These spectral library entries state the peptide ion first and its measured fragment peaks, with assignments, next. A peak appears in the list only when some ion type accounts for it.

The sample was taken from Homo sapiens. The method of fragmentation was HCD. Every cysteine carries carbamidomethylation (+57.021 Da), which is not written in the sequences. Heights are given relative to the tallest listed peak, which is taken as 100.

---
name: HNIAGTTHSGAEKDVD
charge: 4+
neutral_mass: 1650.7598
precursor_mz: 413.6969
mz: [957.435,820.369,733.338,608.776,605.282,599.775,479.216,476.236,436.229,397.184,365.193,347.183,343.199,337.201,252.109,239.115,235.083,234.099,233.113,215.103,159.077,134.045,110.072]
intensity: [1,7,6,4,4,5,2,4,4,4,100,57,2,2,38,3,5,4,5,4,1,6,11]
annotation: ["y9","y8","y7","y12^2+","y5","y12-H2O^2+","y9^2+","y4","b4","GTTH internal","b3","b3-H2O","KDV internal","a3","b2","TH internal","b2-NH3","b2-H2O","y2","y2-H2O","GT internal","y1","H immonium"]
Assignment confidence: firm